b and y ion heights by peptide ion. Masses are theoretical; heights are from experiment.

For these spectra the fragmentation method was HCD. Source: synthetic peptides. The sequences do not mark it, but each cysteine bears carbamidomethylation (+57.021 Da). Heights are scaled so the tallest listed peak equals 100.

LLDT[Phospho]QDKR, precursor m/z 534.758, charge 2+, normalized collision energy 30
175.119 52 y_1
227.175 47 b_2
303.214 100 y_2
342.202 25 b_3
418.241 15 y_3
421.674 24 y_6^2
478.216 65 y_7^2
546.299 34 y_4
727.313 23 y_5
766.302 17 b_6
842.340 54 y_6
955.424 14 y_7

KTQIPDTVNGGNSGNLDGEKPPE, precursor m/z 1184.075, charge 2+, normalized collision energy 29
230.150 2 b_2
245.113 14 y_2
342.166 100 y_3
358.208 5 b_3
470.261 10 y_4
471.293 31 b_4
656.325 12 y_6
683.372 8 b_6
771.352 2 y_7
784.420 2 b_7
883.488 7 b_8
884.436 2 y_8
948.932 6 y_19^2
949.448 4 b_19^2
997.531 4 b_9
1005.474 2 y_20^2
1013.495 2 b_20^2
1054.553 1 b_10
1055.500 1 y_10
1062.022 6 b_21^2
1142.532 2 y_11
1225.617 2 b_12
1370.618 2 y_14
1484.661 1 y_15

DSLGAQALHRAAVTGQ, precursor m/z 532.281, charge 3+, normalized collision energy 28
147.076 20 y_1
203.066 17 b_2
204.098 11 y_2
305.146 7 y_3
316.150 2 b_3
373.172 2 b_4
404.214 3 y_4
512.288 2 y_10^2
525.278 2 b_10^2
560.797 3 b_11^2
576.318 7 y_11^2
596.315 13 b_12^2
611.836 9 y_12^2
640.347 100 y_13^2
645.849 10 b_13^2
696.373 7 b_14^2
696.889 49 y_14^2
702.389 5 y_7
724.884 14 b_15^2
740.405 2 y_15^2
839.448 7 y_8
952.532 2 y_9
1023.569 2 y_10

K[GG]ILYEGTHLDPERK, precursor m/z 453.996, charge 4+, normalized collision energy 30
147.113 4 y_1
152.111 3 y_2^2
265.158 55 y_4^2
303.214 8 y_2
356.229 33 b_2
432.257 9 y_3
447.743 23 y_7^2
448.890 5 y_11^3
469.313 29 b_3
498.267 5 y_8^2
526.778 41 y_9^2
529.309 77 y_4
591.299 55 y_10^2
632.377 7 b_4
642.833 5 b_10^2
644.336 23 y_5
672.831 100 y_11^2
729.373 22 y_12^2
757.420 19 y_6
761.419 2 b_5
894.479 9 y_7
1052.548 5 y_9

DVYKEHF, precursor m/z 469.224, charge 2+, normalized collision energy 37
166.086 33 y_1
215.103 19 b_2
303.145 100 y_2
362.177 12 y_5^2
386.685 2 b_6^2
432.188 30 y_3
560.283 33 y_4
635.304 5 b_5
723.346 49 y_5
772.362 3 b_6

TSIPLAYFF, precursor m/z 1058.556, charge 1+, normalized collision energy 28
189.087 1 b_2
302.171 4 b_3
313.155 20 y_2
399.224 10 b_4
476.218 5 y_3
512.308 4 b_5
583.345 11 b_6
746.408 7 b_7
757.392 100 y_6
870.476 6 y_7
893.477 3 b_8

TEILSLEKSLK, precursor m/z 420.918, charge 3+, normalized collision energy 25
147.113 5 y_1
231.098 46 b_2
260.197 1 y_2
344.182 4 b_3
347.229 4 y_3
359.229 3 y_6^2
402.745 22 y_7^2
459.287 47 y_8^2
475.324 6 y_4
515.829 100 y_9^2
544.298 1 b_5
580.350 30 y_10^2
604.366 10 y_5
717.451 9 y_6
804.483 50 y_7
917.567 13 y_8

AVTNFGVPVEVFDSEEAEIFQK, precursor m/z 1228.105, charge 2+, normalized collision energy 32
147.113 2 y_1
171.113 10 b_2
272.160 6 b_3
275.171 7 y_2
386.203 6 b_4
422.240 25 y_3
533.272 19 b_5
535.324 17 y_4
590.293 31 b_6
664.366 11 y_5
689.362 24 b_7
735.404 16 y_6
864.446 12 y_7
883.928 7 y_15^2
933.462 2 y_16^2
993.489 6 y_8
1080.521 21 y_9
1195.548 12 y_10
1342.616 21 y_11
1441.685 12 y_12
1570.727 13 y_13
1669.796 2 y_14
1766.848 100 y_15
1865.917 2 y_16
1922.938 6 y_17

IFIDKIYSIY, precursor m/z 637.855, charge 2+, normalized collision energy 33
182.081 100 y_1
261.160 92 b_2
295.165 21 y_2
374.244 8 b_3
382.197 2 y_3
447.260 2 b_7^2
489.271 11 b_4
545.261 4 y_4
617.366 25 b_5
658.345 2 y_5
730.450 25 b_6
786.440 6 y_6
893.513 10 b_7
901.467 15 y_7
980.545 39 b_8
1014.551 27 y_8
1093.629 5 b_9
1161.619 7 y_9

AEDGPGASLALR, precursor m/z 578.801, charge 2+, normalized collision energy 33
175.119 18 y_1
201.087 68 b_2
288.203 10 y_2
316.114 17 b_3
359.240 20 y_3
373.135 8 b_4
392.737 100 y_8^2
421.248 16 y_9^2
472.324 20 y_4
478.762 2 y_10^2
527.210 2 b_6
559.356 84 y_5
598.247 3 b_7
630.393 35 y_6
687.415 51 y_7
784.468 81 y_8
841.489 66 y_9
956.516 71 y_10